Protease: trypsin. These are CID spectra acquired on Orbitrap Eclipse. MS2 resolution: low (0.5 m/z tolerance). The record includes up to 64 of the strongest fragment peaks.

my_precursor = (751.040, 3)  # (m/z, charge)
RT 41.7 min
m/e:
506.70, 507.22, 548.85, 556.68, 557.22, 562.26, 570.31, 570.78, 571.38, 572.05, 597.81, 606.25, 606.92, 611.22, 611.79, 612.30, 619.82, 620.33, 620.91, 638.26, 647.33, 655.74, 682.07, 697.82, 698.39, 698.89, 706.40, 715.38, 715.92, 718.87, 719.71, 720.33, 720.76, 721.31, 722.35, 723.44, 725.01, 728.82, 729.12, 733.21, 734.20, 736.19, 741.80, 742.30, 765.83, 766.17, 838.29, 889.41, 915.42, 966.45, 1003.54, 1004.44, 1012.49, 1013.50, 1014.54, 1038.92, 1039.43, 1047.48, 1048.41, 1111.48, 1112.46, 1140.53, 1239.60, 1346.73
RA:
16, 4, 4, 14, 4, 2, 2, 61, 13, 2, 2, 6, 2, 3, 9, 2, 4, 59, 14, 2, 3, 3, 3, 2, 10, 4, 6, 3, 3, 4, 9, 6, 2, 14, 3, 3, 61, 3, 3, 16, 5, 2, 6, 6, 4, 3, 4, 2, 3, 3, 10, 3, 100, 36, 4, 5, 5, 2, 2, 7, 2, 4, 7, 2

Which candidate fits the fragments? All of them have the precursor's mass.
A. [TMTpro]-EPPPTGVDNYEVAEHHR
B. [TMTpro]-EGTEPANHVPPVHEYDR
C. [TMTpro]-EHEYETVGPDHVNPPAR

Candidate B.

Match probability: 0.99
Ion assignments: {"y7": 915.42, "y8 +P": 1012.49, "y8²⁺": 506.70, "y9 +V": 1111.48, "y9²⁺": 556.68, "y11²⁺ +NH": 682.07, "y13²⁺ +PA": 765.83, "b4": 721.31, "b6 +PA": 889.41, "b7 +N": 1003.54, "b8 +H": 1140.53, "b8²⁺": 570.78, "b9 +V": 1239.60, "b9²⁺": 620.33, "b9-NH3²⁺ or b9-H2O²⁺": 611.79, "b4 isotope": 722.35, "b7 isotope": 1004.44, "y8 isotope": 1013.50, "y9 isotope": 1112.46}